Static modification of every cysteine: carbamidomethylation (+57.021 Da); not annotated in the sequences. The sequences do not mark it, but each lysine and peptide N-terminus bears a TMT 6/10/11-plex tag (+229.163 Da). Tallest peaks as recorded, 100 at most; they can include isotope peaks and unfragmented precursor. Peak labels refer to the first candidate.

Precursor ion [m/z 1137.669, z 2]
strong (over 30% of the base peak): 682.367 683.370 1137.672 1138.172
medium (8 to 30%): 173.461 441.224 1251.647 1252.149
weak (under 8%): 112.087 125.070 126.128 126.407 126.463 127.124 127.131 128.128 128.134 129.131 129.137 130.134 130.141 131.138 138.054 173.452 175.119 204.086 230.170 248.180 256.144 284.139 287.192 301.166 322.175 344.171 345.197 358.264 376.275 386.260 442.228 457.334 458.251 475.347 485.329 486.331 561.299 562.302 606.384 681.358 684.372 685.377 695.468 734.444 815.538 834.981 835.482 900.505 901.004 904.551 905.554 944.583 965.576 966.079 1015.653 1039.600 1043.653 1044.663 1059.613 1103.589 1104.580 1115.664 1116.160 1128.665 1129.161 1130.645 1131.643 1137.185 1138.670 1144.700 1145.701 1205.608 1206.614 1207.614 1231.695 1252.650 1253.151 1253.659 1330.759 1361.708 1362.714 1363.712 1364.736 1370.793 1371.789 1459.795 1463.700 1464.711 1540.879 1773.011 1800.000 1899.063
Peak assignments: 376.275 -> y1 +K; 475.347 -> y2 +V; 606.384 -> y3 +M; 734.444 -> y4 +Q; 904.551 -> y6 +GL; 1130.645 -> y8 +PE; 1231.695 -> y9 +T; 1330.759 -> y10 +V; 1459.795 -> y11 +E; 965.576 -> y13(2+) +LK; 345.197 -> b1 +D; 815.538 -> b3 +LK; 944.583 -> b4 +E; 1043.653 -> b5 +V; 1144.700 -> b6 +T; 1370.793 -> b8 +PE; 834.981 -> b11(2+) +GLQ; 1800.000 -> b12 +M; 900.505 -> b12(2+); 1899.063 -> b13 +V; 358.264 -> y1-H2O; 457.334 -> y2-H2O; 1015.653 -> a5; 1128.665 -> precursor-H2O(2+); 1137.672 -> precursor(2+); 230.170 -> tag ion; 126.128 -> reporter ion; 127.124 -> reporter ion; 127.131 -> reporter ion; 128.128 -> reporter ion; 128.134 -> reporter ion; 129.131 -> reporter ion; 129.137 -> reporter ion; 130.134 -> reporter ion; 130.141 -> reporter ion; 131.138 -> reporter ion; 835.482 -> b11(2+) isotope; 901.004 -> b12(2+) isotope; 905.554 -> y6 isotope; 966.079 -> y13(2+) isotope; 1044.663 -> b5 isotope; 1129.161 -> precursor-H2O(2+) isotope; 1131.643 -> y8 isotope; 1138.172 -> precursor(2+) isotope; 1138.670 -> precursor(2+) 2nd isotope; 1145.701 -> b6 isotope; 1371.789 -> b8 isotope
Possible peptides:
1. DLKEVTPEGLQMVK - firm
PTMs: only the fixed ones
Elemental formula: C93[13C]12H179N20[15N]3O29S
Intensity explained: 45%
Bonds covered: 10 of 13
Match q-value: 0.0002
Protein: Bifunctional phosphoribosylaminoimidazole carboxylase/phosphoribosylaminoimidazole succinocarboxamide synthetase (PAICS, P22234)
Observed mass: 2273.323 Da
Order not fixed by the main ion series: L2-K3, P7-E8, G9-L10

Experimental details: This sample is of Homo sapiens origin. Sample conditions: material: sperm from semen; clinical group: normal. The digesting enzyme was trypsin. The spectra come from Orbitrap Fusion, and fragmentation was by HCD.